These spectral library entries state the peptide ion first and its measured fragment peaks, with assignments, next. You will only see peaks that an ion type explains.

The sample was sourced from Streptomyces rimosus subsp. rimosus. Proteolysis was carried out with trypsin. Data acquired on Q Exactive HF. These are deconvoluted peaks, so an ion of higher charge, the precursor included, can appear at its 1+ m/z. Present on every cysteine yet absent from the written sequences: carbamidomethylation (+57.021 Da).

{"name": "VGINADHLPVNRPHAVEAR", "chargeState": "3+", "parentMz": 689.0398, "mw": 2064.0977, "peakList": [[157.098,29,"b2"],[175.120,78,"y1"],[183.150,377,"int. LP-CO"],[211.145,188,"int. LP"],[246.157,260,"y2"],[251.151,38,"int. HL"],[285.157,35,"int. GIN"],[557.295,335,"b11-NH3²⁺"],[570.290,27,"b6"],[679.350,38,"a7"],[707.350,88,"b7"],[779.419,111,"y7"],[792.441,39,"a8"],[820.438,78,"b8"],[1228.657,39,"y11-NH3"],[1245.685,999,"y11"],[1358.773,365,"y12"],[1478.805,34,"y13-NH3"],[1495.827,686,"y13"],[1592.845,36,"y14-H2O"],[1610.855,339,"y14"],[1681.892,285,"y15"],[1778.915,71,"y16-NH3"],[1795.934,462,"y16"],[1819.961,81,"b17"],[1909.022,55,"y17"],[1966.045,93,"y18"]]}
Reliability: 99%

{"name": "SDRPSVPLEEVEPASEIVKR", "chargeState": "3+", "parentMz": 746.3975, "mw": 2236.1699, "peakList": [[169.098,39,"int. PA"],[169.134,104,"int. VP-CO"],[175.119,117,"y1"],[197.129,56,"int. VP"],[201.124,91,"int. EV-CO"],[229.119,43,"int. EV"],[231.098,41,"int. EE-CO"],[259.094,41,"int. EE"],[340.186,48,"int. PLE"],[469.230,84,"int. PLEE"],[614.327,60,"a6"],[642.322,280,"b6"],[731.443,98,"y6"],[739.374,80,"b7"],[802.484,56,"y7"],[852.456,170,"b8"],[899.533,999,"y8"],[981.499,105,"b9"],[1010.566,75,"y9-H2O"],[1028.577,244,"y9"],[1082.553,36,"a10"],[1110.546,575,"b10"],[1127.639,54,"y10"],[1192.594,138,"b11-NH3"],[1209.624,39,"b11"],[1338.654,156,"b12"]]}
Reliability: 99%